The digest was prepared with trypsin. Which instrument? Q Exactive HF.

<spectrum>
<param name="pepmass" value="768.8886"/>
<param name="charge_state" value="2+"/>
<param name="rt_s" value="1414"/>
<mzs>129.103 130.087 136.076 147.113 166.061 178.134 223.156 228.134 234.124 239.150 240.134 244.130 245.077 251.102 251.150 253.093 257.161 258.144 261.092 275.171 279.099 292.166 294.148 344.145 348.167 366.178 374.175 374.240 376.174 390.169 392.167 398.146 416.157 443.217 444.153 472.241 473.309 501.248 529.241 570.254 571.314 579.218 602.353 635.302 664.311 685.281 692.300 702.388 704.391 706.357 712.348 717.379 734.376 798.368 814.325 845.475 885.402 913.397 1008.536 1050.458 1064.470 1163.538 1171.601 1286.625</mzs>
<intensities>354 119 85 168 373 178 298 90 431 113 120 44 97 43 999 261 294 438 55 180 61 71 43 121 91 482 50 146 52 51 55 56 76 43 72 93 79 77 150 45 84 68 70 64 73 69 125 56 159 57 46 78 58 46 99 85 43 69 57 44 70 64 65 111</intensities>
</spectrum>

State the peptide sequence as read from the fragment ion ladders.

The 2+ precursor at m/z 768.8886 corresponds to a neutral mass of 1535.763 Da.

For the y series, read from the C-terminus and start from water plus a proton (19.018):
y1 147.113: +128.095 = K
y2 275.171: +128.058 = Q
y3 374.240: +99.069 = V
y4 473.309: +99.069 = V
y5 602.353: +129.044 = E
y6 717.379: +115.026 = D
y7 845.475: +128.096 = K
y8 1008.536: +163.061 = Y
y9 1171.601: +163.065 = Y
y10 1286.625: +115.024 = D
Remaining mass between the last y ion and MH+: 250.14 = a gap, perhaps H + L/I

Series: b; read from: N-terminus; start: a proton (1.007):
b2 251.150: +250.143 = a gap, perhaps H + L/I
b3 366.178: +115.028 = D
b4 529.241: +163.063 = Y
b5 692.300: +163.059 = Y
b? 1064.470: +372.170 = maybe W + W
b? 1163.538: +99.068 = V
Spacing between the final b ion and MH+ minus water: 355.22 = a gap, left open

These steps get as far as [250.143]DYYKDEVVQK, leaving the gaps open.

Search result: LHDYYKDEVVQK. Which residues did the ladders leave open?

Gap 250.143 -> LH (250.143)
The whole peptide comes to 1535.762 Da, against 1535.763 measured.

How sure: 0.99
Explained peaks:
* 129.103 = y1-H2O
* 130.087 = y1-NH3
* 136.076 = immonium Y
* 147.113 = y1
* 223.156 = a2
* 228.134 = int. VQ
* 244.130 = int. KD
* 245.077 = int. DE
* 251.102 = int. DY-CO
* 251.150 = b2
* 253.093 = int. HD
* 257.161 = y2-H2O
* 258.144 = y2-NH3
* 275.171 = y2
* 279.099 = int. DY
* 292.166 = int. YK
* 344.145 = int. DEV
* 348.167 = b3-H2O
* 366.178 = b3
* 374.240 = y3
* 416.157 = int. HDY
* 443.217 = int. DEVV
* 472.241 = int. KDEV
* 473.309 = y4
* 501.248 = a4
* 529.241 = b4
* 570.254 = int. DYYK
* 579.218 = int. HDYY
* 602.353 = y5
* 635.302 = y10-NH3++
* 664.311 = a5
* 692.300 = b5
* 712.348 = y11++
* 717.379 = y6
* 845.475 = y7
* 1008.536 = y8
* 1064.470 = b8
* 1163.538 = b9
* 1171.601 = y9
* 1286.625 = y10